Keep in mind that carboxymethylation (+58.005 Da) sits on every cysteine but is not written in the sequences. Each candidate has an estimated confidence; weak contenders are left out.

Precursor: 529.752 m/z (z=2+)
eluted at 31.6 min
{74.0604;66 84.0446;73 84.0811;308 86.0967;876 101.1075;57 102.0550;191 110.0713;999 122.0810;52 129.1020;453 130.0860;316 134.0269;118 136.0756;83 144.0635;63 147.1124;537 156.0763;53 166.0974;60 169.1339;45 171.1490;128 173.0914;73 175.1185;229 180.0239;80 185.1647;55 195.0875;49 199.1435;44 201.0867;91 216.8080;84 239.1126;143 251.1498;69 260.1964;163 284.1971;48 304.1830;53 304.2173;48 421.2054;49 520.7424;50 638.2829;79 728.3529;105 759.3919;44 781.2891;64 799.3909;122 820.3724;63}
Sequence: HTDGNLCIK, probability 95%
Molecular formula: C43H71N13O16S; Share of listed intensity explained: 67%; Organism: Callithrix jacchus; Precursor neutral mass: 1057.489 Da; Order not fixed by the main ion series: H1-T2, D3-L6
Fragment assignments: 74.0604 = imm T, 84.0811 = imm K-NH3, 86.0967 = imm L/I, 101.1075 = imm K, 110.0713 = imm H, 129.1020 = y1-H2O, 130.0860 = y1-NH3, 147.1124 = y1, 239.1126 = b2, 260.1964 = y2, 421.2054 = y3, 520.7424 = precursor-H2O++, 638.2829 = b6, 781.2891 = b7-H2O, 820.3724 = y7

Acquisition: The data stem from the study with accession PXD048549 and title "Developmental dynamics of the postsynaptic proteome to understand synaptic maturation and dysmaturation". Organisms in this study: Callithrix jacchus and Mus musculus. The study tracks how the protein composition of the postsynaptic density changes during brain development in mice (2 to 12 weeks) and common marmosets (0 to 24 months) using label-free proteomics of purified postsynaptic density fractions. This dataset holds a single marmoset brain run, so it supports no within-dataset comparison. Experimental condition: health: normal; time: adult; extract: postsynaptic density fraction. Digestion of the proteins employed trypsin. Fragment spectra were generated by HCD and measured on Q Exactive HF-X.